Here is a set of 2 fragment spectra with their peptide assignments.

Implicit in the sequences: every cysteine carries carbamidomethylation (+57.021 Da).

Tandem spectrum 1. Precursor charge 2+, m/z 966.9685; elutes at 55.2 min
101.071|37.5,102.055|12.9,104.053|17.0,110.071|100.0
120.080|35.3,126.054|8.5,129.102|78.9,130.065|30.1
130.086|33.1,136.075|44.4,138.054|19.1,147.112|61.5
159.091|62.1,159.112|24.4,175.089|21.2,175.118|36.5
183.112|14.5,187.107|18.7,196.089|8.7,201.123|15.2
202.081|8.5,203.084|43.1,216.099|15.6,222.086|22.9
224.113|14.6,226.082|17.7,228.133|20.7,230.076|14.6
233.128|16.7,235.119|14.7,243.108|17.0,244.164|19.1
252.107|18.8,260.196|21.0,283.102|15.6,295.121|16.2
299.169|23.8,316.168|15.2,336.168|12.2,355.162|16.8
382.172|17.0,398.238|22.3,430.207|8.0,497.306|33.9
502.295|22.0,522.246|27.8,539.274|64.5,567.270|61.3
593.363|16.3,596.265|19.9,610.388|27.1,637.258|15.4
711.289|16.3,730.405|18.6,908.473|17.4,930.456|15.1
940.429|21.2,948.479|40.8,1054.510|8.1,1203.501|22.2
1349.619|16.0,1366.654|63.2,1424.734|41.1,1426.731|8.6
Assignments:
  101.071 immonium Q
  104.053 immonium M
  110.071 immonium H
  120.080 immonium F
  129.102 y1-H2O
  130.086 y1-NH3
  136.075 immonium Y
  147.112 y1
  175.089 a2
  203.084 b2
  260.196 y2
  299.169 internal ALN
  316.168 b3
  430.207 b4
  502.295 y4
  539.274 a5
  567.270 b5
  637.258 internal PYFND
  730.405 y6
  1349.619 y11-NH3
  1366.654 y11
Peptide matches:
- MALNHPYFNDLDNQIK (prob. 0.99)
Formula: C86H129N23O26S | Observed mass: 1931.922 Da

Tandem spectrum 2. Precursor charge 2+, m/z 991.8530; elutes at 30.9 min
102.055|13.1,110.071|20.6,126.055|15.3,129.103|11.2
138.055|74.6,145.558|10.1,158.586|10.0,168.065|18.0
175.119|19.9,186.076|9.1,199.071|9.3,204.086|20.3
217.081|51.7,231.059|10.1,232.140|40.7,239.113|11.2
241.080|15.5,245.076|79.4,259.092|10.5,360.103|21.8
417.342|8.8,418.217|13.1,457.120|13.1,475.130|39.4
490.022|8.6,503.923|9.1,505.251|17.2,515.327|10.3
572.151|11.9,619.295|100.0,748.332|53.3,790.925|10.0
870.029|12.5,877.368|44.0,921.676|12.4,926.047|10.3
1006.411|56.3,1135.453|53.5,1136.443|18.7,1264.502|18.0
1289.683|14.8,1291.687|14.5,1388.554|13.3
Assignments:
  102.055 immonium E
  175.119 y1
  217.081 a2
  231.059 internal DD
  232.140 y2
  241.080 internal EE-H2O
  245.076 b2
  259.092 internal EE
  360.103 b3
  418.217 y3
  457.120 b4-H2O
  475.130 b4
  505.251 y4
  572.151 b5-H2O
  619.295 y6
  748.332 y7
  877.368 y8
  1006.411 y9
  1135.453 y10
  1264.502 y11
Peptide matches:
- DEDDDEEEEEEGGSWGR (prob. 0.99)
Formula: C77H107N21O41 | Observed mass: 1981.691 Da

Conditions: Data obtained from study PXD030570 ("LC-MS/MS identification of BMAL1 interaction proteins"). Sample origin: Homo sapiens. The study examines how the circadian clock protein BMAL1 protects primate mesenchymal progenitor cells from aging by stabilizing heterochromatin and silencing LINE1. This dataset identifies BMAL1-interacting proteins by pull-down with BMAL1 as bait compared with a luciferase (Luc) control, followed by LC-MS/MS. The proteins underwent trypsin digestion. Spectra were recorded on Q Exactive using HCD fragmentation.